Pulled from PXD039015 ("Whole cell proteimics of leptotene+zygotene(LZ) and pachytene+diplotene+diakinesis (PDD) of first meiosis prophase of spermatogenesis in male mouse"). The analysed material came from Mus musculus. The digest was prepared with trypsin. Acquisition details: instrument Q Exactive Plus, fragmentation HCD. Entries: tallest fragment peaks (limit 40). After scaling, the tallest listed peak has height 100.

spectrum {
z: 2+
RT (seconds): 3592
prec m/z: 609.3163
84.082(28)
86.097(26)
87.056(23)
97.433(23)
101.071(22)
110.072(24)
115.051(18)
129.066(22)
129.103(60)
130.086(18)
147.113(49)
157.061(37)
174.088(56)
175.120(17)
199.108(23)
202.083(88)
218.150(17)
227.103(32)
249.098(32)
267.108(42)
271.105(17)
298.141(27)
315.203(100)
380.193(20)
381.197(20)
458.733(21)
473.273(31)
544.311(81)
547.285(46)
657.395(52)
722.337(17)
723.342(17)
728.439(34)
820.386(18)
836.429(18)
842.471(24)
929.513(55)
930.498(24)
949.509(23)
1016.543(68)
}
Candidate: NSSSNALAGTPAK [0.90]
Modifications: none | Monoisotopic mass: 1216.6048 Da | Intensity explained: 65% | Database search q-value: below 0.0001 | Species: Mus musculus | Neutral mass: 1216.618 Da | Stretches of unproven order: N1-S2, G9-T10
Labelled peaks: immonium K-17 84.082 | immonium L/I 86.097 | a1 87.056 | int AG-28 101.071 | int AG 129.066 | y1-18 129.103 | y1-17 130.086 | y1 147.113 | a2 174.088 | int TP 199.108 | b2 202.083 | y2 218.150 | b3-18 271.105 | y3 315.203 | y5 473.273 | y6 544.311 | y7 657.395 | y8 728.439 | y9 842.471 | y10 929.513 | y11 1016.543